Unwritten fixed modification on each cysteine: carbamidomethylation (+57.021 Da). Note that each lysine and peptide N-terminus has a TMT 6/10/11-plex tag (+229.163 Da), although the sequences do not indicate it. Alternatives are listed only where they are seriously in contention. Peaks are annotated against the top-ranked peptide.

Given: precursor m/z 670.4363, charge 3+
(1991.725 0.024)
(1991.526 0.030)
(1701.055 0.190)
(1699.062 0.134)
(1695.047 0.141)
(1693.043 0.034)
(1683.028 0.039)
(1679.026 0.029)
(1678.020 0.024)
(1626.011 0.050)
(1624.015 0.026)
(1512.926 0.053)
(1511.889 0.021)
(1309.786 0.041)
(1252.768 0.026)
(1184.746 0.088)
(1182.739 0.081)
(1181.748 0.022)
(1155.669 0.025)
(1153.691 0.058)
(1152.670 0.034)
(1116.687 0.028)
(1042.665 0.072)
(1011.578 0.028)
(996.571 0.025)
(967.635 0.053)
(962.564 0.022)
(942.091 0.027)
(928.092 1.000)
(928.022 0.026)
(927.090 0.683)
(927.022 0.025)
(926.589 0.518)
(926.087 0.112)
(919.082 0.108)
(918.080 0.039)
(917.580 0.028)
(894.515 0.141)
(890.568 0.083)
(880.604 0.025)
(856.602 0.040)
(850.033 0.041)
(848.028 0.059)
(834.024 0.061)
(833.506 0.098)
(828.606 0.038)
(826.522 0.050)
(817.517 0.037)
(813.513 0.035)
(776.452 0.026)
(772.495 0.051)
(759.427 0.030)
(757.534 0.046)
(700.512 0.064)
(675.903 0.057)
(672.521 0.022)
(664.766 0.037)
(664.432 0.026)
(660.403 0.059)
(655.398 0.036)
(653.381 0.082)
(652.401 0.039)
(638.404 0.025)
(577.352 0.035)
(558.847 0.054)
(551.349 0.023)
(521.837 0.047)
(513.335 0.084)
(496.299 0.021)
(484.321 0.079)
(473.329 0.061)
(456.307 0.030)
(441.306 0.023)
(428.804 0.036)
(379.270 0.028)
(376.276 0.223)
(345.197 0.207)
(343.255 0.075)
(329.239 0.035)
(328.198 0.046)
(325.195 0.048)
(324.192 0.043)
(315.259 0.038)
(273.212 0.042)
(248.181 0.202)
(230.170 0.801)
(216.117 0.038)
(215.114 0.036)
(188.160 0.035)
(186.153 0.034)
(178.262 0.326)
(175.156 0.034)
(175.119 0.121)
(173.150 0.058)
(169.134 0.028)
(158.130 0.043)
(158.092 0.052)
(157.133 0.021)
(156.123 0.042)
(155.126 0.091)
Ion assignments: 230.170 = cleaved tag; 315.259 = a1; 343.255 = b1; 376.276 = y1; 379.270 = b3++; 428.804 = b4++; 484.321 = y4++; 521.837 = b6++; 577.352 = y6++; 655.398 = y8++; 664.432 = precursor-H2O+++; 664.766 = precursor-NH3+++; 672.521 = a2; 700.512 = b2; 757.534 = b3; 817.517 = b9++; 828.606 = a4; 834.024 = y9++; 856.602 = b4; 880.604 = y3; 967.635 = y4; 1042.665 = b6; 1153.691 = y6; 1252.768 = y7; 1309.786 = y8
Putative peptide: LKGVGESFKK
ID confidence: good
PTMs: only the fixed ones
Monoisotopic mass: 2008.2856 Da
Intensity explained: 24%
Backbone bonds with an ion: 7 of 9
Neutral mass: 2008.287 Da
Residues the ladder does not order: G5-E6, F8-K9

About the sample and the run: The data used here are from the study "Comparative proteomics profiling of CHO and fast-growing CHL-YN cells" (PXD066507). Sample origin: Cricetulus griseus. Conditions of this sample: tmt channels: CHO-K1-IgG cells, CHL-YN-IgG cells, lung tissue (triplicates); fraction: 23. Proteins were digested with trypsin. Spectra were recorded on Orbitrap Fusion Lumos using HCD fragmentation.